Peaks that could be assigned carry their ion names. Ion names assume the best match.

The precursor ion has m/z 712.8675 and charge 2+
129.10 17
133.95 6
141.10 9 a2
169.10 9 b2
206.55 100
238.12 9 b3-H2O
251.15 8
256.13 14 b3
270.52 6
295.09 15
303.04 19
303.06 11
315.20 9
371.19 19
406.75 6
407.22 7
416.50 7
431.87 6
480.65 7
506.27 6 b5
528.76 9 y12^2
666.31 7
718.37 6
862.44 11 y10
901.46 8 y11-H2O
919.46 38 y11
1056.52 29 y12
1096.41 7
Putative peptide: APSIHGGSGGRGVSVS
Match confidence: strong, 90%
Modified residues: none
Calculated monoisotopic mass: 1423.7168 Da
Precursor error: +2.6 ppm
Intensity explained: 35%
Bonds covered: 5 of 15
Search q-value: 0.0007
Taxon: Homo sapiens
Termini: one end was not made by the enzyme
Order taken from the database: A1-P2, G7-S16

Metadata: Source organism: Homo sapiens. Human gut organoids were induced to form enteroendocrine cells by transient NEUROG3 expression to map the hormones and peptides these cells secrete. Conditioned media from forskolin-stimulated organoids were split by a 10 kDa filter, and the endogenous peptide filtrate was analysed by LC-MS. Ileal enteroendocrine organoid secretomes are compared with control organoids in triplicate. Conditions of this sample: material: organoid conditioned medium; treatment: forskolin; dose: 10 µM; time: 24 h secretion after 5 days differentiation; extract: 10 kDa filtrate, endogenous peptides. Protein digestion was performed with trypsin. MS/MS on Q Exactive HF, fragmentation by HCD.